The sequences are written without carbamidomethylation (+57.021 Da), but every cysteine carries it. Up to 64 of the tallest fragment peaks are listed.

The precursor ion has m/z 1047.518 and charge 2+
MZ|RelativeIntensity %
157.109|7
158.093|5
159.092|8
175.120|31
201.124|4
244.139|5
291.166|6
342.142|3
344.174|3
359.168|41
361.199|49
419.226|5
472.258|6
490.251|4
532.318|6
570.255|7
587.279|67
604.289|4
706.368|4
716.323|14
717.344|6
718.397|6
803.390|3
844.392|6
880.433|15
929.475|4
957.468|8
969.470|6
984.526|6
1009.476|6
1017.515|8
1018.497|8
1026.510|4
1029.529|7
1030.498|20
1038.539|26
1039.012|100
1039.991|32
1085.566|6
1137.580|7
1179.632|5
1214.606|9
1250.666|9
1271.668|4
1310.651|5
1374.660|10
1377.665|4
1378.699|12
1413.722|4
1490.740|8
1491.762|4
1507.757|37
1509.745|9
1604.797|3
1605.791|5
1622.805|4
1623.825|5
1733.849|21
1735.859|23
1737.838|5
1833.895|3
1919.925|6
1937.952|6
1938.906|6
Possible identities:
#1 RSDLDEQLKEYINEWR (prob. 99%)
PTMs: none; Elemental formula: C91H140N26O31; Calculated mass: 2093.0178 Da; Intensity explained: 73%; Cleavages seen: 15 of 15; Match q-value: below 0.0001; Neutral mass: 2093.021 Da
Fragment annotation: [(157.109, "y(1)-H2O"), (158.093, "y(1)-NH3"), (159.092, "Imm-W"), (175.120, "y(1)"), (244.139, "b(2)"), (342.142, "b(3)-NH3"), (344.174, "y(2)-NH3"), (359.168, "b(3)"), (361.199, "y(2)"), (472.258, "b(4)"), (490.251, "y(3)"), (570.255, "b(5)-NH3"), (587.279, "b(5)"), (604.289, "y(4)"), (716.323, "b(6)"), (803.390, "y(12)-NH3(2+)"), (844.392, "b(7)"), (880.433, "y(6)"), (929.475, "a(8)"), (957.468, "b(8)"), (969.470, "y(15)(2+)"), (1009.476, "y(7)"), (1039.012, "prec-NH3(2+)"), (1085.566, "b(9)"), (1137.580, "y(8)"), (1214.606, "b(10)"), (1250.666, "y(9)"), (1377.665, "b(11)"), (1378.699, "y(10)"), (1490.740, "b(12)"), (1507.757, "y(11)"), (1604.797, "b(13)"), (1605.791, "b(13) iso1"), (1622.805, "y(12)"), (1733.849, "b(14)"), (1735.859, "y(13)"), (1833.895, "y(14)-NH3"), (1919.925, "b(15)"), (1937.952, "y(15)")]

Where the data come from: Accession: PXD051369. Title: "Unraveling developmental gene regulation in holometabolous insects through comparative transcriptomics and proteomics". organism=Bombyx mori. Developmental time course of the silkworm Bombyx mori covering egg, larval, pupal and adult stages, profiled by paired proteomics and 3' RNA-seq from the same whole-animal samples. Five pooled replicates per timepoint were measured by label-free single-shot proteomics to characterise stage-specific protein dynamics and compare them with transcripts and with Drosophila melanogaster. Sample conditions: material: whole animal; time: pupa, day 3 post-pupation; stage: pupa. The sample was digested using trypsin. Mass spectrometer Orbitrap Exploris 480, fragmentation HCD.